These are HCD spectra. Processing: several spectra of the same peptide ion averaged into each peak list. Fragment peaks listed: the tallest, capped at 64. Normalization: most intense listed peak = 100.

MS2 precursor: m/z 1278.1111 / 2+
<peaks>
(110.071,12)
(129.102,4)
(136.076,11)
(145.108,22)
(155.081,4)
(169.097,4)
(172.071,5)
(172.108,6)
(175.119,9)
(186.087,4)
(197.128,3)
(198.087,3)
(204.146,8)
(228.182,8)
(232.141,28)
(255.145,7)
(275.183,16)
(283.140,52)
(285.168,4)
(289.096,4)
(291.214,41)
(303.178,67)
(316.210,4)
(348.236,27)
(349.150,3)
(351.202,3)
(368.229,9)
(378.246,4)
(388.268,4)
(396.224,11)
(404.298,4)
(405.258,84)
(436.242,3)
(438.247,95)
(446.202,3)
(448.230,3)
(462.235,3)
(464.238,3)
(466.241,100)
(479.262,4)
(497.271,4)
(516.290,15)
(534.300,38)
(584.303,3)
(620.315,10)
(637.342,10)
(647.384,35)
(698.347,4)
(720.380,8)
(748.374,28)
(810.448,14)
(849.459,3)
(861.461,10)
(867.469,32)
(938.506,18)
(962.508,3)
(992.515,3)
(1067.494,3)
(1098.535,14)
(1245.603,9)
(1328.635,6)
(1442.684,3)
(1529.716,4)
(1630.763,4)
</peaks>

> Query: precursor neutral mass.
Result 2554.208 Da; calc: (m/z − 1.00728) × 2.

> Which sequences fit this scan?
(+144.10)-SAYPGQITSNM(+15.99)FC(+57.02)AGYLEGGK(+144.10)
Probability: 0.99

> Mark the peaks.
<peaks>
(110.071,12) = n/a
(129.102,4) = n/a
(136.076,11) = immonium Y
(145.108,22) = tag ion
(155.081,4) = internal PG
(169.097,4) = n/a
(172.071,5) = n/a
(172.108,6) = n/a
(175.119,9) = n/a
(186.087,4) = internal GQ
(197.128,3) = n/a
(198.087,3) = n/a
(204.146,8) = a1
(228.182,8) = n/a
(232.141,28) = b1
(255.145,7) = n/a
(275.183,16) = a2
(283.140,52) = internal PGQ
(285.168,4) = b2-H2O
(289.096,4) = internal C(+57.02)AG
(291.214,41) = y1
(303.178,67) = b2
(316.210,4) = n/a
(348.236,27) = y2
(349.150,3) = n/a
(351.202,3) = n/a
(368.229,9) = n/a
(378.246,4) = n/a
(388.268,4) = n/a
(396.224,11) = internal PGQI
(404.298,4) = n/a
(405.258,84) = y3
(436.242,3) = n/a
(438.247,95) = a3
(446.202,3) = internal YPGQ
(448.230,3) = b3-H2O
(462.235,3) = n/a
(464.238,3) = n/a
(466.241,100) = b3
(479.262,4) = n/a
(497.271,4) = internal PGQIT
(516.290,15) = y4-H2O
(534.300,38) = y4
(584.303,3) = internal PGQITS
(620.315,10) = b5
(637.342,10) = n/a
(647.384,35) = y5
(698.347,4) = n/a
(720.380,8) = a6
(748.374,28) = b6
(810.448,14) = y6
(849.459,3) = y7-H2O
(861.461,10) = b7
(867.469,32) = y7
(938.506,18) = y8
(962.508,3) = b8
(992.515,3) = n/a
(1067.494,3) = n/a
(1098.535,14) = y9
(1245.603,9) = y10
(1328.635,6) = y11-CH4SO
(1442.684,3) = y12-CH4SO
(1529.716,4) = y13-CH4SO
(1630.763,4) = y14-CH4SO
</peaks>

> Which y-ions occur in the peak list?
y1, y2, y3, y4, y5, y6, y7, y8, y9 and y10.